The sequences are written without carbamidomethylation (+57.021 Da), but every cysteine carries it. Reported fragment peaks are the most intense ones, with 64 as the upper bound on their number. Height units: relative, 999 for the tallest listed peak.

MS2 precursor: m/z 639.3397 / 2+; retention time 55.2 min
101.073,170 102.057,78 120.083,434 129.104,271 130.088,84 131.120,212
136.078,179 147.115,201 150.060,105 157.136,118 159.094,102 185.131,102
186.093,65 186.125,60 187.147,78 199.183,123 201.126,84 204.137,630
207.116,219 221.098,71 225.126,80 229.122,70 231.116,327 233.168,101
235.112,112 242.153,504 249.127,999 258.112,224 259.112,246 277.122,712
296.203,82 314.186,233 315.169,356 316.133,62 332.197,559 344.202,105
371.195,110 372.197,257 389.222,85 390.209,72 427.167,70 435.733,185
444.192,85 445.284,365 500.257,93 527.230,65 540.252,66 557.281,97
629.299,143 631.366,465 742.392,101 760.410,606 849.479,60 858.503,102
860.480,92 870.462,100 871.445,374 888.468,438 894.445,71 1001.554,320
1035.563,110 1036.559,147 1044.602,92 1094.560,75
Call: EFLQEWIQGK
Estimated confidence: almost certain, 99%
Molecular formula: C60H88N14O17
Theoretical neutral mass: 1276.6452 Da
Precursor mass error: +15.4 ppm
Share of listed intensity explained: 76%
Bond coverage: 8 of 9
Peak identities:
  249.127 a2
  277.122 b2
  204.137 y2
  760.410 y6
  332.197 y3
  242.153 internal LQ
  631.366 y5
  888.468 y7
  120.083 imm F
  871.445 y7-NH3
  445.284 y4
  315.169 y3-NH3
  1001.554 y8
  129.104 y1-H2O
  372.197 b3-H2O
  259.112 b2-H2O
  314.186 y3-H2O
  258.112 internal QE
  147.115 y1
  435.733 y7-H2O++
  101.073 imm Q
  629.299 b5-H2O
  371.195 internal LQE
  159.094 imm W
  742.392 y6-H2O
  870.462 y7-H2O
  557.281 internal LQEW
  500.257 b4-H2O
  444.192 internal QEW
  389.222 internal FLQ
  130.088 y1-NH3
  102.057 a1
  390.209 b3
  316.133 internal EW
  186.125 y2-H2O

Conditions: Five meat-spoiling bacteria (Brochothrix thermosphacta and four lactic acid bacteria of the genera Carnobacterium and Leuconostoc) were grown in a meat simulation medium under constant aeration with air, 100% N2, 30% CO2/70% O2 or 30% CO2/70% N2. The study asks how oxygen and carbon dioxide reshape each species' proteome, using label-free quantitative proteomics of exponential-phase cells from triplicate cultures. Experimental condition: material: bacterial cells; medium: meat simulation medium; time: exponential growth phase. Enzyme used for proteolysis: trypsin. Spectra were acquired by HCD fragmentation; the instrument was Q Exactive HF-X.